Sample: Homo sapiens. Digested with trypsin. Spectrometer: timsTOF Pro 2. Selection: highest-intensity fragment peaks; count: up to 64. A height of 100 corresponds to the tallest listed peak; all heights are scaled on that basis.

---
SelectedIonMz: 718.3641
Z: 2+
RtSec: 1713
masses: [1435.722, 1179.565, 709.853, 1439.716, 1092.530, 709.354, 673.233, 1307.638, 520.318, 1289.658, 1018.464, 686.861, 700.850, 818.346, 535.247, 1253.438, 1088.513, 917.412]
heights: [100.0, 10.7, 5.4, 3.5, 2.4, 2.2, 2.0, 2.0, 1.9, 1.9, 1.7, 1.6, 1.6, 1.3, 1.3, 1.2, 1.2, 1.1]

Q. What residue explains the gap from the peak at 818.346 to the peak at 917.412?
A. The residue matching the gap of 99.066 is valine (V), residue mass 99.068.

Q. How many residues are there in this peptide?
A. Residues: 13.

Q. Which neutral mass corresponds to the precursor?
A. First m/z − 1.00728, then × 2: 1434.714 Da.

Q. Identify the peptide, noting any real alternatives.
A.
1. KQSTDEEVTSLAK - 0.99

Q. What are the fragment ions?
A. y10 = 1092.530; y11 = 1179.565; y12 = 1307.638; b7 = 818.346; b8 = 917.412; b9 = 1018.464; parent-H2O²⁺ = 709.354; parent-NH3²⁺ = 709.853; parent = 1435.722